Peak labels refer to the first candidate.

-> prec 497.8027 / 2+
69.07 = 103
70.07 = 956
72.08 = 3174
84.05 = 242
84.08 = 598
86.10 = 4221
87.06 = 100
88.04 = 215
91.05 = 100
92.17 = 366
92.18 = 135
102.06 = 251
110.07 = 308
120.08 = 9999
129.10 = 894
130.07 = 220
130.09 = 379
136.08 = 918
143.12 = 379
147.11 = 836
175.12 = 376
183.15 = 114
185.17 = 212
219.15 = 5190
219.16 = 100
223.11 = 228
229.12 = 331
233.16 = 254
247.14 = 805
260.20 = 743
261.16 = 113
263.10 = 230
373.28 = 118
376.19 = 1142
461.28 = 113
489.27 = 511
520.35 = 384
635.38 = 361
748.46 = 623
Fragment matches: 72.08 (imm V), 84.08 (imm K-NH3), 86.10 (imm L/I), 88.04 (imm D), 120.08 (imm F), 129.10 (y1-H2O), 130.09 (y1-NH3), 147.11 (y1), 219.15 (a2), 229.12 (internal LD), 233.16 (internal FL-CO), 247.14 (b2), 260.20 (y2), 261.16 (internal FL), 263.10 (internal DF), 373.28 (y3), 376.19 (internal LDF), 489.27 (internal LDFL), 520.35 (y4), 635.38 (y5), 748.46 (y6)
Possible identities:
#1 FVLDFLIK | 0.99
Monoisotopic mass: 993.5899 Da; Mass error: +0.9 ppm; Explained intensity: 86%; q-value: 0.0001; Source protein: Glutamate-pyruvate aminotransferase AlaA (VSAL_I1097, B6EJ54); Position in protein: 351-358; Neutral mass: 993.591 Da; Order not fixed by the main ion series: F1-V2

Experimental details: organism=Aliivibrio salmonicida LFI1238. Experimental condition: strain: LFI1238; medium: minimal medium with 1% beta-chitin as sole carbon source; time: mid-exponential phase. The proteins had been digested by trypsin. Spectra were recorded on Q Exactive using HCD fragmentation.